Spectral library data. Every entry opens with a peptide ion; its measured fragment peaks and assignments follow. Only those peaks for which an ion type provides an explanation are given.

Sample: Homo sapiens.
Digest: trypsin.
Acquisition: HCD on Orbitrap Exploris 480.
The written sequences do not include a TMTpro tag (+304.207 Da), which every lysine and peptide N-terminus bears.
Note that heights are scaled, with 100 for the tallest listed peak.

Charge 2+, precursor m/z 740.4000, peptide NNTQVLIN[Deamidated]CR
- 278.128, 100.0 <y2>
- 175.119, 44.0 <y1>
- 393.155, 17.2 <y3>
- 261.101, 12.7 <y2-NH3>
- 305.214, 11.7 <whole tag>
- 762.407, 10.2 <b4>
- 861.477, 8.3 <b5>
- 158.092, 7.0 <y1-NH3>
- 634.348, 6.8 <b3>
- 376.128, 5.3 <y3-NH3>
- 112.087, 5.0 <imm. R-NH3>
- 419.258, 3.9 <b1>
- 533.300, 3.5 <b2>
- 974.559, 3.2 <b6>
- 734.414, 2.8 <a4>
- 157.109, 2.2 <y1-H2O>
- 833.476, 2.2 <a5>
- 506.240, 1.6 <y4>
- 375.145, 1.5 <y3-H2O>
- 505.305, 1.5 <a2>
Chance of being right: 0.99